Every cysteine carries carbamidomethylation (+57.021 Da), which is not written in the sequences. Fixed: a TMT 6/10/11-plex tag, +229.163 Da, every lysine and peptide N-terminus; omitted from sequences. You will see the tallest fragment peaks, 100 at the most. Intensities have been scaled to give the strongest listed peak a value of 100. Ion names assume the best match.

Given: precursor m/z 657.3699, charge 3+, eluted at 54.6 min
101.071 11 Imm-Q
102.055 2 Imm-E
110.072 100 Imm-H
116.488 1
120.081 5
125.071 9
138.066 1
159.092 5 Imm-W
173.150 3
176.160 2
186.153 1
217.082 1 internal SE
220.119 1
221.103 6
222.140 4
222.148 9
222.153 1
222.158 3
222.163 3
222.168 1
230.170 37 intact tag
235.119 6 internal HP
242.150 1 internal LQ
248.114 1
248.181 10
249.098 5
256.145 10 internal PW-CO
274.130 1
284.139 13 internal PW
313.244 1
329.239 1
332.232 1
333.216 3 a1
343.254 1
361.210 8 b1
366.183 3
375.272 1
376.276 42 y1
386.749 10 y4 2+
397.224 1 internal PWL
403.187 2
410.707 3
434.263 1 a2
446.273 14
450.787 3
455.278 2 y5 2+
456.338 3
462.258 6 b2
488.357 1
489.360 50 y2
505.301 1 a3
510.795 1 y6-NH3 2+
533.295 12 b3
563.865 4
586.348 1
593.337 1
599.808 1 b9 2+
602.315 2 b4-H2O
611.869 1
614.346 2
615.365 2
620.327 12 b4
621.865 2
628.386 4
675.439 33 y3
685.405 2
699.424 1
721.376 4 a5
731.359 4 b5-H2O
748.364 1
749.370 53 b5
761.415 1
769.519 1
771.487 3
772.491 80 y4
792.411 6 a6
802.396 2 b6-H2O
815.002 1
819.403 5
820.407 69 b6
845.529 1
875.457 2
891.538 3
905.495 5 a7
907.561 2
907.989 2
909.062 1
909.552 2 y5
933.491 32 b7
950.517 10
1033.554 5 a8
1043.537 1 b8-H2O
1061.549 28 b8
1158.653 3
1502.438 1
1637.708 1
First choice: MTASEALQHPWLK
Confidence: very high
Also possible: none in contention
Theoretical neutral mass: 1969.0861 Da
Error: +0.9 ppm
Explained intensity: 81%
Cleavages seen: 12 of 12
Protein match: Titin (Ttn, A2ASS6)
Species: Mus musculus
Measured neutral mass: 1969.088 Da

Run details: The sample originates from Mus musculus. Left ventricles homogenized and sonicated, trypsin digested, TMT 10-plex labelled, high-pH reversed-phase fractionated; nanoLC on Easy-nLC, 120 min gradient, Q-Exactive HF DDA top 15. Sample details: strain: C57BL/6J; material: heart left ventricle. The proteins were cleaved with trypsin. Precursor fragmentation: HCD.